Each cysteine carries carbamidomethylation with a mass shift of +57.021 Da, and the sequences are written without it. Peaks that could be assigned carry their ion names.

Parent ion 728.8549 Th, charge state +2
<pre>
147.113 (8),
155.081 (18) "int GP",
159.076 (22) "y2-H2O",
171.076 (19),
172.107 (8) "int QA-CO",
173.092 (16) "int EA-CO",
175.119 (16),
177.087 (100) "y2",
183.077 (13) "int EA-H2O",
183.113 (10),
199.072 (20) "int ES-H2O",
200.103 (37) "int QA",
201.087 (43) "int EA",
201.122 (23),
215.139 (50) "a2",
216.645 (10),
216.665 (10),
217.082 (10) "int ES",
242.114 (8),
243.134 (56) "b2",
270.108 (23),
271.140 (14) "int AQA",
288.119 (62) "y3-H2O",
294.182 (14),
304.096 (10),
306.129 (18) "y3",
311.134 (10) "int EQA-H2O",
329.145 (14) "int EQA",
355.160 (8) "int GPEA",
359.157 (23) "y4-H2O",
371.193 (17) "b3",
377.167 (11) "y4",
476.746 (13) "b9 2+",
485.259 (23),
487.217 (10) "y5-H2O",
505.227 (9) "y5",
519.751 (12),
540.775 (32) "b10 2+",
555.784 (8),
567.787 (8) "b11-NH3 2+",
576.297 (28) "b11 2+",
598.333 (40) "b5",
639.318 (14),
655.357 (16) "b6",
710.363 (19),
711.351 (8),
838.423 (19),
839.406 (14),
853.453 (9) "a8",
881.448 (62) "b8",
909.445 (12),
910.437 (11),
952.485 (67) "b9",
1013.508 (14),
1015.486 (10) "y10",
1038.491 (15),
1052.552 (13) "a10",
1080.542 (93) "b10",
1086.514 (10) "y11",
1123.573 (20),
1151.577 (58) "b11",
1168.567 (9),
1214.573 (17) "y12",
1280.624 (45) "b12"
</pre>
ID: LEQARGPEAQAESA (99%)
Chemical formula: C59H97N19O24 | Theoretical neutral mass: 1455.6954 Da | Cleavages seen: 10 of 13 | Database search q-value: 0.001 | Specificity: one end was not made by the enzyme | Order taken from the database: L1-E2, P7-E8, S13-A14

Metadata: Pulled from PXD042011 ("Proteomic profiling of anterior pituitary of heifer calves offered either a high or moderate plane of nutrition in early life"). The sample was obtained from Bos taurus. The sample: material: anterior pituitary; time: 21 weeks of age. The digest was prepared with trypsin. Setup: Q Exactive HF, HCD.